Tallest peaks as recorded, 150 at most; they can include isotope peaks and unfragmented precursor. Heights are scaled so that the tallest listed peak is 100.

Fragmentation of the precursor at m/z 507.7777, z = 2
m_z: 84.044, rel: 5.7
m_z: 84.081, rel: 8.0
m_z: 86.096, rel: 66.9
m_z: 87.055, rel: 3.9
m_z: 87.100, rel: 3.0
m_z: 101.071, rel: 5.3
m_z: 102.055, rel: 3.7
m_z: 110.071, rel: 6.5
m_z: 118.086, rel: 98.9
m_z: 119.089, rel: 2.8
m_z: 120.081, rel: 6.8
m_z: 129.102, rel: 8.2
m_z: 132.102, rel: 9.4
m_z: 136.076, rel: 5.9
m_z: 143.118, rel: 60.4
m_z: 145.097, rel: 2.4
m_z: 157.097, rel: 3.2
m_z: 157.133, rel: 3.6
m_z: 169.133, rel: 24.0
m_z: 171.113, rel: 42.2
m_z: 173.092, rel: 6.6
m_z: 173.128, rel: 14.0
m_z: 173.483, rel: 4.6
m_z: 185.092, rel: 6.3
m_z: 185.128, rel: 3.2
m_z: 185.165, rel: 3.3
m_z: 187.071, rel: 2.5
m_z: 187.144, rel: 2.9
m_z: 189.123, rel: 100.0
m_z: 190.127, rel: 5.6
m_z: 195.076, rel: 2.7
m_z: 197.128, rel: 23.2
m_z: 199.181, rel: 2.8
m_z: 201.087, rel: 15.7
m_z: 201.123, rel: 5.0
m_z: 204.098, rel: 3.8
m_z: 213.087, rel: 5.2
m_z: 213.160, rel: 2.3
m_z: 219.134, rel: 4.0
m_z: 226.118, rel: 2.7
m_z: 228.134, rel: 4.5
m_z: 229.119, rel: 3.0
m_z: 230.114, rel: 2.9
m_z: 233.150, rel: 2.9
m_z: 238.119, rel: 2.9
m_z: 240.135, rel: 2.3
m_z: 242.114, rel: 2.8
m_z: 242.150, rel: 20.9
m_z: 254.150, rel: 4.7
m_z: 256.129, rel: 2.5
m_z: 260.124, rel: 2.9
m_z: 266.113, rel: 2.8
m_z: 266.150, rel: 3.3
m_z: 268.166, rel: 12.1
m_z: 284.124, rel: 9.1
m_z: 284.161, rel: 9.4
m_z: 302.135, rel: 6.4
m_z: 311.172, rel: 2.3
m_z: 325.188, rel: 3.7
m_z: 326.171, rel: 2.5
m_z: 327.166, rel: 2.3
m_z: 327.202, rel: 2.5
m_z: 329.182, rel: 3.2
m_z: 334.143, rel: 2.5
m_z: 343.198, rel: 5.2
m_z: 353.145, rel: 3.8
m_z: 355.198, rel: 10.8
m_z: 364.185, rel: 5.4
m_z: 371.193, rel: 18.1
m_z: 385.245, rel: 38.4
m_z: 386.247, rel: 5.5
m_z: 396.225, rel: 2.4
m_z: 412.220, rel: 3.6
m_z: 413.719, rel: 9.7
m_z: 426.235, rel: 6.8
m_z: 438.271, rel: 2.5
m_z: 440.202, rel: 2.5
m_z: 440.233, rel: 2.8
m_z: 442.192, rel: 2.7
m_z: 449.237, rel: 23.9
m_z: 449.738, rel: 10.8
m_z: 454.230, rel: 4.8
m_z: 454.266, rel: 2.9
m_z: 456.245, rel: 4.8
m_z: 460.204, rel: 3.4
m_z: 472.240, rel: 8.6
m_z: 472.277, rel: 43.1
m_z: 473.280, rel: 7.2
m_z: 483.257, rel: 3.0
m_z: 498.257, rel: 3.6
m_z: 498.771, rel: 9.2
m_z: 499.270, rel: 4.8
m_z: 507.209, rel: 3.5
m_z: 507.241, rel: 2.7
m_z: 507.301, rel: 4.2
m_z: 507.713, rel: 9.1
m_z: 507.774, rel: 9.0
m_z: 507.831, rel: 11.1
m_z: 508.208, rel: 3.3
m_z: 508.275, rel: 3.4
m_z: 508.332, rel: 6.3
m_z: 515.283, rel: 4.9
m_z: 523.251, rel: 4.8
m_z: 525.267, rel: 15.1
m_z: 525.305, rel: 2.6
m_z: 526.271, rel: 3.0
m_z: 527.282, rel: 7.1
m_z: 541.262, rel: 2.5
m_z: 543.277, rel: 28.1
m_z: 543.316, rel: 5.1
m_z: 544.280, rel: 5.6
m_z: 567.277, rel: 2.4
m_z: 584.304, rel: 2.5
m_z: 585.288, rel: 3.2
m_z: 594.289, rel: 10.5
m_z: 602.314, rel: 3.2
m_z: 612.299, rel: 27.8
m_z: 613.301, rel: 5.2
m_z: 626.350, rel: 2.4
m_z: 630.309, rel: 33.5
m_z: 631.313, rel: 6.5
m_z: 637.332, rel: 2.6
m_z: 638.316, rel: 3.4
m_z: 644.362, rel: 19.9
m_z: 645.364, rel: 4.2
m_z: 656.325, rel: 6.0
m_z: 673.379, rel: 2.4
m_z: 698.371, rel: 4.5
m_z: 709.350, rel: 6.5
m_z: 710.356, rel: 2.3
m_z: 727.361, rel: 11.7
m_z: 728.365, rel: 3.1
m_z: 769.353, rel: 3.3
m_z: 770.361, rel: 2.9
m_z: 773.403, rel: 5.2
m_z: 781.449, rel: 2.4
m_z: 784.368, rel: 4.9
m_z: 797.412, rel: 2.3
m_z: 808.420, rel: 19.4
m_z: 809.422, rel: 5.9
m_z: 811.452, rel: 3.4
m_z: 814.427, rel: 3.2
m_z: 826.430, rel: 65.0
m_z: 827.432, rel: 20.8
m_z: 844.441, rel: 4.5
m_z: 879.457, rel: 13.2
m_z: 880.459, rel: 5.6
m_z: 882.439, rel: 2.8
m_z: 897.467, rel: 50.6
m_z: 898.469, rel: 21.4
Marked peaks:
ion	m/z
y1 +V	118.086
y2 +A	189.123
y4 +PV	385.245
y5 +S	472.277
y6 +A	543.316
y7 +T	644.362
y8 +E	773.403
y9 +A	844.441
b2 +GL	171.113
b3 +A	242.150
b4 +E	371.193
b5 +T	472.240
b6 +A	543.277
b7 +S	630.309
b8 +P	727.361
b9 +V	826.430
b10 +A	897.467
y5-H2O	454.266
y6-H2O	525.305
y7-H2O	626.350
b5-H2O	454.230
b6-H2O	525.267
b7-H2O	612.299
b8-H2O	709.350
b9-H2O	808.420
b10-H2O	879.457
a2	143.118
a4	343.198
a6	515.283
a7	602.314
p-H2O^2+	498.771
p^2+	507.774
int(TA-CO)	145.097
int(SP-CO)	157.097
int(LA-CO)	157.133
int(PV-CO)	169.133
int(TA)	173.092
int(SP)	185.092
int(LA)	185.128
int(PV)	197.128
int(AE)	201.087
int(ASP-H2O)	238.119
int(TAS-H2O)	242.114
int(ASP)	256.129
int(TAS)	260.124
int(SPV-H2O)	266.150
int(PVA)	268.166
int(AET-H2O)	284.124
int(SPV)	284.161
int(AET)	302.135
int(ASPV)	355.198
Imm-E-H2O	84.044
Imm-L/I	86.096
Imm-E	102.055
Imm-L/I isotope	87.100
y1 isotope	119.089
y2 isotope	190.127
y4 isotope	386.247
y5 isotope	473.280
p-H2O^2+ isotope	499.270
p^2+ isotope	508.275
b6-H2O isotope	526.271
b6 isotope	544.280
b7-H2O isotope	613.301
b7 isotope	631.313
y7 isotope	645.364
b8-H2O isotope	710.356
b8 isotope	728.365
b9-H2O isotope	809.422
b9 isotope	827.432
b10-H2O isotope	880.459
b10 isotope	898.469
Matches:
1. GLAETASPVAV [very strong, 99%]
PTMs: none
Formula: C44H75N11O16
Intensity explained: 76%
Source protein: Pericentriolar material 1 protein (PCM1, Q15154)
Organism: Homo sapiens

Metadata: Taxon: Homo sapiens. Sample details: run type: fraction series; strain: SK-N-MC expressing HLA-A*02:01; material: cells; health: Ewing sarcoma; treatment: interferon gamma; dose: 100 IU/mL; time: 24 h; extract: HLA class I peptides (bb7.2 immunoprecipitation); fraction: 6. Enzyme field: none; sample not digested. Fragmentation: HCD; instrument: Orbitrap Fusion.